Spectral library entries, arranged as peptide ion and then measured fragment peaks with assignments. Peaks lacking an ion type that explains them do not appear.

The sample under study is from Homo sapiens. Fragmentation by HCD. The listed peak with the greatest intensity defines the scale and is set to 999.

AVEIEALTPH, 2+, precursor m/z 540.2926
<pre>
moz 110.072 i 66 ion imm(H)
moz 143.118 i 684 ion a2
moz 156.077 i 346 ion y1
moz 171.113 i 579 ion b2
moz 197.129 i 118 ion int. LT-H2O
moz 201.088 i 48 ion int. EA
moz 201.123 i 15 ion int. VE-CO
moz 215.140 i 164 ion int. LT
moz 225.124 i 74 ion int. EI-H2O
moz 229.118 i 43 ion int. VE
moz 235.120 i 320 ion y2-H2O
moz 243.135 i 77 ion int. EI
moz 253.130 i 999 ion y2
moz 282.146 i 12 ion b3-H2O
moz 300.156 i 392 ion b3
moz 314.172 i 51 ion int. IEA
moz 336.166 i 43 ion y3-H2O
moz 342.203 i 10 ion int. VEI
moz 354.176 i 268 ion y3
moz 372.175 i 12 ion int. EIE
moz 385.249 i 11 ion a4
moz 390.717 i 11 ion y7++
moz 413.240 i 33 ion b4
moz 415.220 i 21 ion int. EALT
moz 443.216 i 51 ion int. EIEA
moz 449.252 i 55 ion y4-H2O
moz 467.264 i 81 ion y4
moz 520.287 i 15 ion y5-H2O
moz 538.300 i 202 ion y5
moz 542.280 i 13 ion b5
moz 613.323 i 36 ion b6
moz 649.331 i 105 ion y6-H2O
moz 667.343 i 270 ion y6
moz 762.417 i 33 ion y7-H2O
moz 780.426 i 152 ion y7
moz 891.458 i 48 ion y8-H2O
moz 909.468 i 135 ion y8
</pre>
Match probability: 99%

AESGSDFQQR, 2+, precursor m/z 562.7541
<pre>
moz 117.067 i 32 ion int. SG-CO
moz 120.082 i 61 ion imm(F)
moz 145.061 i 78 ion int. SG
moz 158.093 i 32 ion y1-NH3
moz 173.093 i 639 ion a2
moz 175.120 i 188 ion y1
moz 185.056 i 11 ion int. SD-H2O
moz 201.088 i 422 ion b2
moz 203.067 i 22 ion int. SD
moz 214.083 i 34 ion int. SGS-H2O
moz 232.093 i 36 ion int. SGS
moz 257.125 i 18 ion int. QQ
moz 270.109 i 36 ion b3-H2O
moz 276.135 i 30 ion int. FQ
moz 285.168 i 27 ion y2-H2O
moz 286.152 i 69 ion y2-NH3
moz 288.119 i 43 ion b3
moz 303.179 i 202 ion y2
moz 327.131 i 11 ion b4-H2O
moz 347.123 i 37 ion int. SGSD
moz 381.682 i 35 ion y6-H2O++
moz 410.194 i 44 ion y7-H2O++
moz 413.226 i 34 ion y3-H2O
moz 414.210 i 65 ion y3-NH3
moz 431.238 i 292 ion y3
moz 453.709 i 65 ion y8-H2O++
moz 578.307 i 741 ion y4
moz 675.322 i 11 ion y5-H2O
moz 676.312 i 32 ion y5-NH3
moz 693.334 i 328 ion y5
moz 762.358 i 19 ion y6-H2O
moz 763.345 i 26 ion y6-NH3
moz 780.366 i 247 ion y6
moz 819.382 i 29 ion y7-H2O
moz 820.367 i 25 ion y7-NH3
moz 837.388 i 342 ion y7
moz 906.407 i 89 ion y8-H2O
moz 924.420 i 999 ion y8
moz 1035.452 i 33 ion y9-H2O
</pre>
Match probability: 99%

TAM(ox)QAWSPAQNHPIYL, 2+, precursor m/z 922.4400
<pre>
moz 136.076 i 36 ion imm(Y)
moz 159.092 i 27 ion imm(W)
moz 173.092 i 40 ion b2
moz 211.144 i 34 ion int. PI
moz 252.109 i 28 ion int. NH
moz 256.128 i 26 ion b3-CH4SO
moz 276.102 i 397 ion int. M(ox)Q
moz 295.165 i 93 ion y2
moz 302.117 i 29 ion b3-H2O
moz 320.126 i 171 ion b3
moz 347.138 i 309 ion int. AM(ox)Q
moz 384.185 i 30 ion b4-CH4SO
moz 411.199 i 43 ion int. PAQN
moz 418.176 i 43 ion int. AM(ox)QA
moz 420.190 i 38 ion a4
moz 430.178 i 31 ion b4-H2O
moz 448.186 i 198 ion b4
moz 455.223 i 111 ion b5-CH4SO
moz 491.228 i 76 ion a5
moz 501.210 i 179 ion b5-H2O
moz 505.299 i 165 ion y4
moz 519.223 i 479 ion b5
moz 533.217 i 35 ion int. M(ox)QAW
moz 548.259 i 205 ion int. PAQNH
moz 641.304 i 117 ion b6-CH4SO
moz 642.361 i 90 ion y5
moz 677.309 i 31 ion a6
moz 687.294 i 107 ion b6-H2O
moz 705.302 i 166 ion b6
moz 728.336 i 93 ion b7-CH4SO
moz 774.328 i 31 ion b7-H2O
moz 792.330 i 113 ion b7
moz 884.467 i 43 ion y7
moz 955.493 i 83 ion y8
moz 1035.525 i 89 ion y9-NH3
moz 1052.553 i 965 ion y9
moz 1121.567 i 81 ion y10-H2O
moz 1122.563 i 103 ion y10-NH3
moz 1139.586 i 999 ion y10
moz 1308.634 i 97 ion y11-NH3
moz 1325.664 i 666 ion y11
moz 1396.692 i 257 ion y12
moz 1507.738 i 79 ion y13-NH3
moz 1524.753 i 93 ion y13
</pre>
Match probability: 99%